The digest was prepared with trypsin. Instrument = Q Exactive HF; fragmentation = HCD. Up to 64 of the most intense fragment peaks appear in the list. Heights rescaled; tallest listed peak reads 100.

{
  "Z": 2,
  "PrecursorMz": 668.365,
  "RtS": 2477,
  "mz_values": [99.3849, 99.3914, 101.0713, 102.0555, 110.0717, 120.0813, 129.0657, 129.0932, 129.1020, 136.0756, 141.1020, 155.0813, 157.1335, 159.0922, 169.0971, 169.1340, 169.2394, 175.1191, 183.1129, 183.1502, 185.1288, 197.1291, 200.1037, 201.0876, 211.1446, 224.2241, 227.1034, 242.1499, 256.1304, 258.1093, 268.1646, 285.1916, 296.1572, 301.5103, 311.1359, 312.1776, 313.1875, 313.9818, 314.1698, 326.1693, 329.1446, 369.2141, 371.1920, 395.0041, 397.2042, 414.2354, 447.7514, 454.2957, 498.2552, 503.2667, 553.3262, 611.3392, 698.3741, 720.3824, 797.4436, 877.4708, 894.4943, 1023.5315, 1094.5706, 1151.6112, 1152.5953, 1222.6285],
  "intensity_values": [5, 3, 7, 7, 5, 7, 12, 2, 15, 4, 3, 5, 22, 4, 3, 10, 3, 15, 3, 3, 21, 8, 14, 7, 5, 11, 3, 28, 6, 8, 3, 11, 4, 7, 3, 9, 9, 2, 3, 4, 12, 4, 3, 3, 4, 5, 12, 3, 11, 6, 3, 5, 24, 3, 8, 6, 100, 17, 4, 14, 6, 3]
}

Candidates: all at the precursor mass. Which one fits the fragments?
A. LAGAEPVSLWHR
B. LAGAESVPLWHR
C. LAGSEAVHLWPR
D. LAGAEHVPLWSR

A (LAGAEPVSLWHR).

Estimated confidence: 0.99
Annotation: 175.1191 y1; 312.1776 y2; 498.2552 y3; 611.3392 y4; 698.3741 y5; 797.4436 y6; 894.4943 y7; 447.7514 y7^2; 1023.5315 y8; 1094.5706 y9; 1151.6112 y10; 1222.6285 y11; 185.1288 b2; 242.1499 b3; 313.1875 b4; 877.4708 y7-NH3; 503.2667 y8-H2O^2; 157.1335 a2; 285.1916 a4; 101.0713 AG-CO internal; 129.0657 AG internal; 169.1340 PV-CO internal; 197.1291 PV internal; 200.1037 AGA internal; 201.0876 AE internal; 227.1034 EP internal; 258.1093 GAE internal; 326.1693 EPV internal; 329.1446 AGAE internal; 720.3824 PVSLWH internal; 102.0555 E immonium; 110.0717 H immonium; 159.0922 W immonium